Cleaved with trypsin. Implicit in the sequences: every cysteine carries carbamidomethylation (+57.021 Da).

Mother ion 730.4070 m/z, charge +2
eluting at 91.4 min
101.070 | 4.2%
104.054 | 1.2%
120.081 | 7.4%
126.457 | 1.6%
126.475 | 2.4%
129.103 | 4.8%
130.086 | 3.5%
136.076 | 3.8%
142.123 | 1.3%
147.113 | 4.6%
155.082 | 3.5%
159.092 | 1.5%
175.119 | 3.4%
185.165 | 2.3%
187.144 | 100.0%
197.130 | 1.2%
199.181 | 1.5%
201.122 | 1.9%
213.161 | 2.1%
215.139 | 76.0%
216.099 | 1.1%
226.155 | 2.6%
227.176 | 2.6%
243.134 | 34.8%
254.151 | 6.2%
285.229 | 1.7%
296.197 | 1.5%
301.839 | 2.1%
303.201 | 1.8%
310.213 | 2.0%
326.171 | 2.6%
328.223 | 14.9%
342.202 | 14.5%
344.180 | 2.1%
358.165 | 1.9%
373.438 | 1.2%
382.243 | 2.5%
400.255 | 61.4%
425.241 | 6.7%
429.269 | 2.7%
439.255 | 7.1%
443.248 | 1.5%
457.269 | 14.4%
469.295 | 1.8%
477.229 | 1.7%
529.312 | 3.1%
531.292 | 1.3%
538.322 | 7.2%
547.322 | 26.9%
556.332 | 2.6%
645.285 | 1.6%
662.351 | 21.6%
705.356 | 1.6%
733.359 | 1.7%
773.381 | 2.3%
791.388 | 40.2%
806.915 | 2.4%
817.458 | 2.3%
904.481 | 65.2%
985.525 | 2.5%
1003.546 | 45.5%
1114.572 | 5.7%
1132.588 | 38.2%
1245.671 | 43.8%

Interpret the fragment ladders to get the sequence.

The precursor ion at m/z 730.4070 carries charge 2+, so its neutral mass is 1458.799 Da.

The y series goes from the C-terminus, and its starting value is water plus a proton (19.018):
y1 147.113: +128.095 = K
y 303.201: +156.088 = a gap that may be R, or G + V (this step gives no order)
y 400.255: +97.054 = P
y 547.322: +147.067 = F
y 662.351: +115.029 = D
y 791.388: +129.037 = E
y 904.481: +113.093 = L/I
y 1003.546: +99.065 = V
y 1132.588: +129.042 = E
y 1245.671: +113.083 = L/I
From the last y ion up to MH+: 214.14 = a gap that may be L/I + T (this step gives no order)

The b-ion series, read from the N-terminus, with a start of 1.007 (one proton):
b2 215.139: +214.132 = a gap that may be L/I + T (this step gives no order)
b3 328.223: +113.084 = L/I
b4 457.269: +129.046 = E
b5 556.332: +99.063 = V

Together the steps give <gap 214.132>LEVLEDFP<gap 156.088>K, with each open stretch written as its mass. L stands for leucine or isoleucine, which have the same mass.

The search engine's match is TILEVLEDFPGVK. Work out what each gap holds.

214.132: TI, 214.132 by calculation
156.088: GV, 156.090 by calculation
The peptide's calculated mass is 1458.797 Da.

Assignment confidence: 0.99
Labelled peaks:
m/z 147.113: y1
m/z 303.201: y3
m/z 400.255: y4
m/z 547.322: y5
m/z 662.351: y6
m/z 791.388: y7
m/z 904.481: y8
m/z 1003.546: y9
m/z 1132.588: y10
m/z 1245.671: y11
m/z 215.139: b2
m/z 328.223: b3
m/z 457.269: b4
m/z 556.332: b5
m/z 129.103: y1-H2O
m/z 130.086: y1-NH3
m/z 382.243: y4-H2O
m/z 773.381: y7-H2O
m/z 985.525: y9-H2O
m/z 1114.572: y10-H2O
m/z 197.130: b2-H2O
m/z 310.213: b3-H2O
m/z 439.255: b4-H2O
m/z 538.322: b5-H2O
m/z 187.144: a2
m/z 429.269: a4
m/z 155.082: internal-PG
m/z 185.165: internal-VL-CO
m/z 199.181: internal-IL-CO
m/z 213.161: internal-VL
m/z 227.176: internal-IL
m/z 243.134: internal-LE
m/z 254.151: internal-PGV
m/z 342.202: internal-LEV
m/z 120.081: imm(F)